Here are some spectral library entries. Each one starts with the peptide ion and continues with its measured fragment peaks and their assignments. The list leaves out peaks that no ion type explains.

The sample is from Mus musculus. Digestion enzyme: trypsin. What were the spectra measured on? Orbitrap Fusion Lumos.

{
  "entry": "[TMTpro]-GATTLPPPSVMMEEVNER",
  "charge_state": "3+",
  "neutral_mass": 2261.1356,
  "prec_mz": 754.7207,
  "mass": [167.08,175.12,183.15,185.09,211.15,305.22,433.28,517.27,534.32,617.36,635.37,646.31,709.33,720.46,730.44,748.46,775.37,1037.44,1223.56,1320.60,1417.66],
  "abundance": [128,228,251,169,116,426,229,113,330,647,999,136,404,200,164,511,148,307,228,511,272],
  "ion": ["internal PS-18","y1","internal LP-28","internal PS","internal LP","intact tag","b2","y4","b3","b4-18","b4","y5","y12^2+","a5","b5-18","b5","y6","y8","y10","y11","y12"]
}
Estimated probability: 0.99

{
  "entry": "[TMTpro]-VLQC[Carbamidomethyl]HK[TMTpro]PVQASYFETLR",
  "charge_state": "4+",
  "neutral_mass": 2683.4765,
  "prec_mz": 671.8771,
  "mass": [101.07,110.07,120.08,136.08,175.12,305.22,325.19,376.29,404.29,517.37,645.43,665.36,687.91,777.47,805.46,915.46,986.49,1114.56,1115.56,1310.68,1311.68],
  "abundance": [140,999,84,99,210,643,91,82,393,323,391,96,83,129,285,176,168,149,190,339,452],
  "ion": ["immonium Q","immonium H","immonium F","immonium Y","y1","intact tag","internal PVQ","a1","b1","b2","b3","y5","b6^2+","b8-17^2+","b4","y7","y8","y9","y9 iso1","y11","y11 iso1"]
}
Estimated probability: 0.99

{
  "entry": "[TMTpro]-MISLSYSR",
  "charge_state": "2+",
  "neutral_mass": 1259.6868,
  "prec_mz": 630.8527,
  "mass": [112.09,136.08,158.09,175.12,245.13,262.15,305.22,408.19,436.26,512.25,549.34,618.37,625.34,636.37,712.37,749.45,818.48,825.45,836.49],
  "abundance": [173,646,348,999,252,164,239,185,393,152,200,182,102,373,298,142,254,200,166],
  "ion": ["immonium R-17","immonium Y","y1-17","y1","y2-17","y2","intact tag","y3-17","b1","y4","b2","b3-18","y5","b3","y6","b4","b5-18","y7","b5"]
}
Estimated probability: 0.99

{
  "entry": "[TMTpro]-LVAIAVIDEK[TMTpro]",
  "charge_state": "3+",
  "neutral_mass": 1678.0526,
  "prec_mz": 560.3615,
  "mass": [305.21,451.32,517.37,580.37,588.41,695.39,701.49,772.53,808.47],
  "abundance": [223,320,531,420,999,432,655,665,248],
  "ion": ["intact tag","y1","b2","y2","b3","y3","b4","b5","y4"]
}
Estimated probability: 0.99

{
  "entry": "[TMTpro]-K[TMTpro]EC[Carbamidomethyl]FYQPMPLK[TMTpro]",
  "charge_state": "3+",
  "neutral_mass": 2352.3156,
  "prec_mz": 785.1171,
  "mass": [120.08,201.11,229.10,305.22,331.23,451.32,513.80,564.40,587.34,661.46,668.87,732.90,792.50,889.56,1000.59],
  "abundance": [66,96,71,190,65,593,163,194,281,999,277,380,105,269,76],
  "ion": ["immonium F","internal PM-28","internal PM","intact tag","y3^2+","y1","b3^2+","y2","b4^2+","y3","b5^2+","b6^2+","y4","y5","y6-17"]
}
Estimated probability: 0.99

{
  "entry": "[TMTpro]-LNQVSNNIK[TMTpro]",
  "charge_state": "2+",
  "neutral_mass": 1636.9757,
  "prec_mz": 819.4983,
  "mass": [305.22,342.18,390.30,418.30,451.32,532.34,564.41,632.41,660.40,678.45,731.48,759.47,792.49,810.99,846.51,879.52,960.55,978.60,1074.61,1187.67],
  "abundance": [641,105,449,599,999,472,249,267,992,224,206,494,279,173,227,473,255,227,338,189],
  "ion": ["intact tag","internal NQV","a1","b1","y1","b2","y2","a3","b3","y3","a4","b4","y4","p-17^2+","b5","y5","b6","y6","b7","b8"]
}
Estimated probability: 0.99